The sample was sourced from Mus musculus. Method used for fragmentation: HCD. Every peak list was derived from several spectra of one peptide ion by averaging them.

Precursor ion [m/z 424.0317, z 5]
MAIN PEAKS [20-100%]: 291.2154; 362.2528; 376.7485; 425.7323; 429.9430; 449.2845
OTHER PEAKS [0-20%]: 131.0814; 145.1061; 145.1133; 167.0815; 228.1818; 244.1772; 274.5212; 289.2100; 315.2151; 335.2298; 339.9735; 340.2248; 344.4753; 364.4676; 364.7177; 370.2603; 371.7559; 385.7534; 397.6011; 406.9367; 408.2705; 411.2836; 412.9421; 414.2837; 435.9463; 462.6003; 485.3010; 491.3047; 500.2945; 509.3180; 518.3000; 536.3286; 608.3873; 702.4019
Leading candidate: [+144.1021]-VAVVRT[+79.9663]PPK[+144.1021]S[+79.9663]PSASK[+144.1021] [0.45]; or [+144.1021]-VAVVRT[+79.9663]PPK[+144.1021]SPS[+79.9663]ASK[+144.1021] [0.35]; or [+144.1021]-VAVVRT[+79.9663]PPK[+144.1021]SPSAS[+79.9663]K[+144.1021] [0.10]; or [+144.1021]-VAVVRTPPK[+144.1021]S[+79.9663]PS[+79.9663]ASK[+144.1021] [0.05]
Same sequence; the site is what is uncertain.
Protein: Microtubule-associated protein tau (Mapt, P10637)
Species: Mus musculus
Peak assignments for the leading candidate:
145.11 → tag ion
244.18 → b1
291.22 → y1
315.22 → b2
335.23 → b5^2
370.26 → int PK[+144.1021]
376.75 → b6-H3PO4^2
414.28 → b3
449.28 → y3
518.30 → y4-H2O